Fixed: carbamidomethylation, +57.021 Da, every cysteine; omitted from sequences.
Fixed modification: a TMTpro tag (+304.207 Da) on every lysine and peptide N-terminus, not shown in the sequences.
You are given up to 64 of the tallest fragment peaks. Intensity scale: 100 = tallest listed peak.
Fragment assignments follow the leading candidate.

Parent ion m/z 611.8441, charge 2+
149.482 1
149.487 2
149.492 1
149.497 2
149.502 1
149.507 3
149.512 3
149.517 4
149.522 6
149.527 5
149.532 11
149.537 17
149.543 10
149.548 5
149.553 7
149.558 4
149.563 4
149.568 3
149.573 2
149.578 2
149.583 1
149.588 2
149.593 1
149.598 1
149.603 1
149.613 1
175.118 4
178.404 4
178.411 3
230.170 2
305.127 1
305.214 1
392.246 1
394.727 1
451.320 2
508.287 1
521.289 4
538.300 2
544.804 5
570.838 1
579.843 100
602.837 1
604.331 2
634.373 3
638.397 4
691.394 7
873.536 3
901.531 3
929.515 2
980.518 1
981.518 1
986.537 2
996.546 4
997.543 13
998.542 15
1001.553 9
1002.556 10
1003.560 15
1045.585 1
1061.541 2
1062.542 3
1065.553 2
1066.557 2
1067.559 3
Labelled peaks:
175.118	y1
392.246	b1
521.289	b2
634.373	b3
691.394	b4
901.531	b6
305.127	y2-NH3
638.397	y6-CH4SO
873.536	a6
579.843	prec-CH4SO(2+)
602.837	prec-H2O(2+)
305.214	tag ion
Shortlist: {"SELGPLM[Oxidation]R": "good"}
Modified residues: oxidation on M7
Molecular formula: C46[13C]7H92N12[15N]2O16S
Calculated monoisotopic mass: 1221.6712 Da
Cleavages seen: 6 of 7
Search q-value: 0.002
Protein's organism: Homo sapiens
Observed mass: 1221.674 Da

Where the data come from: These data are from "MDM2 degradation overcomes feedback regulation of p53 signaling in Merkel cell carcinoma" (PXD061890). The sample was taken from Homo sapiens. The digest was prepared with trypsin. The instrument in this experiment was Orbitrap Fusion Lumos; ions were fragmented by HCD.